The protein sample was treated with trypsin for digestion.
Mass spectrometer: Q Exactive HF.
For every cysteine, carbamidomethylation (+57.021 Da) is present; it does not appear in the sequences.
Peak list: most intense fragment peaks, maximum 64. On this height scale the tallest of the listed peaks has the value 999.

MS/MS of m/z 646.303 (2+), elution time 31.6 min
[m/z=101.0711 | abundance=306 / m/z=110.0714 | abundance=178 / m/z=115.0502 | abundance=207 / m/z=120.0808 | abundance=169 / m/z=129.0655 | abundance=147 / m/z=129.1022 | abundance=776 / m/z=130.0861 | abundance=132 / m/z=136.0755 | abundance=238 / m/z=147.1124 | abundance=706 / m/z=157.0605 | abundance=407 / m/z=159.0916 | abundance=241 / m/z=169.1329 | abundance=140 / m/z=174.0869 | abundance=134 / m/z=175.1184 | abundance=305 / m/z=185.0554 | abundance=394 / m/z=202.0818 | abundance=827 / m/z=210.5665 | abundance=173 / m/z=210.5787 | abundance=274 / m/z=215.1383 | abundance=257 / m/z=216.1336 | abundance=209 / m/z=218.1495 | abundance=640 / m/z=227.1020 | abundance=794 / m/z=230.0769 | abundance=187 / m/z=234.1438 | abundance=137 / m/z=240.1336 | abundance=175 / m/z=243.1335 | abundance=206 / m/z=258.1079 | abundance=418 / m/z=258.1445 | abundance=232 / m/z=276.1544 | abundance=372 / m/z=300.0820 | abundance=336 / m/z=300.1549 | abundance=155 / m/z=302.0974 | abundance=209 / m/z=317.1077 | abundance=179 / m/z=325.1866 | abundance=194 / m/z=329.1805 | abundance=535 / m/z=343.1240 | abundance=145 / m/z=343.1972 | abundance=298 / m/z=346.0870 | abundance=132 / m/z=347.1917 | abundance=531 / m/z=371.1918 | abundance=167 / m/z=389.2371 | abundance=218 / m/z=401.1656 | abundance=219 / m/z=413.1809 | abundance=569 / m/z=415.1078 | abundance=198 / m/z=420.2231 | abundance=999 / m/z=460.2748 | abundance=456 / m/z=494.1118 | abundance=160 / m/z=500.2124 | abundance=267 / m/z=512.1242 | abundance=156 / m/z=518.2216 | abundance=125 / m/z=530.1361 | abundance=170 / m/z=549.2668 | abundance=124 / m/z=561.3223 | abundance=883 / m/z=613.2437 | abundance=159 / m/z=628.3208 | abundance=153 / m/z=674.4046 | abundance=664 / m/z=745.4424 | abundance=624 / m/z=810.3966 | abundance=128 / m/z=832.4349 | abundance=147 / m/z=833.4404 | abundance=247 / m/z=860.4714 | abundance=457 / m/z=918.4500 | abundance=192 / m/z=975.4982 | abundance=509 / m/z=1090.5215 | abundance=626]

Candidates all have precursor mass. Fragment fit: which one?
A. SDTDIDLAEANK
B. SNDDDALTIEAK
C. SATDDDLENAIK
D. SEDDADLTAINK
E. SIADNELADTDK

Option: B; peptide: SNDDDALTIEAK.

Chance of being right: 99%
Peaks accounted for:
129.10,y1-H2O
130.09,y1-NH3
147.11,y1
174.09,a2
185.06,b2-NH3
202.08,b2
215.14,LT internal
218.15,y2
230.08,ND internal
243.13,IE internal
300.08,b3-NH3
300.15,DAL internal
302.10,DDA internal
317.11,b3
329.18,y3-H2O
346.09,DDD internal
347.19,y3
415.11,b4-NH3
460.27,y4
530.14,b5-NH3
561.32,y5
674.40,y6
745.44,y7
860.47,y8
975.50,y9
1090.52,y10